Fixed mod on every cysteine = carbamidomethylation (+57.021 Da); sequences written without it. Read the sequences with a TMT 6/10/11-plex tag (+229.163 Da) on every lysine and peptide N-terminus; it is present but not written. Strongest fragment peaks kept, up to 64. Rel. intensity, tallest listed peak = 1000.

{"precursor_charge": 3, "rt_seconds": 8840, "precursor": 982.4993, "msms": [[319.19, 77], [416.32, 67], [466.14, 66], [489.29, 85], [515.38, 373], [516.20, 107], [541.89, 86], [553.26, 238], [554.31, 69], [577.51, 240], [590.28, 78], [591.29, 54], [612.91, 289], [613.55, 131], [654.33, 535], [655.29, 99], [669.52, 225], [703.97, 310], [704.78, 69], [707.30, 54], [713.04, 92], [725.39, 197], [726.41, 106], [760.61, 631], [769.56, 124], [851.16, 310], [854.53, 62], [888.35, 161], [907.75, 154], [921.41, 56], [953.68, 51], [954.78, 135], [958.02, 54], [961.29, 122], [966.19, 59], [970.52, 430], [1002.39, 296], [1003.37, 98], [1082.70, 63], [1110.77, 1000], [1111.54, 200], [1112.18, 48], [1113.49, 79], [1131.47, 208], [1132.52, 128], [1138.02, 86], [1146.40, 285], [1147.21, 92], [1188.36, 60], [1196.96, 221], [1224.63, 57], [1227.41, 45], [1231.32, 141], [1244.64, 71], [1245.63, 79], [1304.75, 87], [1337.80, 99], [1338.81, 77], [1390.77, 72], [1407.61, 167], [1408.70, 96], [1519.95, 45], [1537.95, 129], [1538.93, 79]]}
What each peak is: 319.19 y3 +GSR, 466.14 y4 +M(+15.99), 553.26 y5 +S, 654.33 y6 +T, 725.39 y7 +A, 888.35 y8 +Y, 1002.39 y9 +N, 1131.47 y10 +E, 1244.64 y11 +L, 1407.61 y12 +Y, 416.32 b2 +SV, 515.38 b3 +V, 854.53 b8, 953.68 b9 +V, 1082.70 b10 +E, 541.89 b10++, 577.51 b11++ +A, 1224.63 b12 +A, 612.91 b12++, 1337.80 b13 +L, 713.04 b14++ +S, 1537.95 b15 +I, 769.56 b15++, 851.16 b16++ +Y, 907.75 b17++ +L, 1110.77 b20++ +ENY, 1146.40 b21++ +A, 1196.96 b22++ +T, 707.30 y7-H2O, 1113.49 y10-H2O, 703.97 b14-H2O++, 1519.95 b15-H2O, 1231.32 b23-H2O++, 1304.75 b24-H2O++, 669.52 b5 or b13++, 760.61 b15-H2O++ or y13++, 516.20 b3 isotope, 554.31 y5 isotope, 655.29 y6 isotope, 1003.37 y9 isotope, 1132.52 y10 isotope, 1338.81 b13 isotope, 1408.70 y12 isotope, 1538.93 b15 isotope
Suggested sequence: SVVPGGGAVEAALSIYLENYATSM(+15.99)GSR at M+1 (80%); SVVPGGGAVEAALSIYLEN(+0.98)YATSM(+15.99)GSR (5%); other (15%)
Deamidation and a 13C precursor both add about 1 Da.
Protein: T-complex protein 1 subunit alpha (TCP1, P17987) | Location: 407-433 | Species: Homo sapiens | Precursor neutral mass: 2944.476 Da (M+1 peak)

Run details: organism=Homo sapiens. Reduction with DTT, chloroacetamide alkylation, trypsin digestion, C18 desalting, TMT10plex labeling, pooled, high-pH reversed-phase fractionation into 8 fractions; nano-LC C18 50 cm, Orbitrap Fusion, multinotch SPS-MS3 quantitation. Enzymatic digestion was performed using trypsin. The instrument in this experiment was Orbitrap Fusion; ions were fragmented by CID. Expect fragment mass errors of up to 0.5 m/z.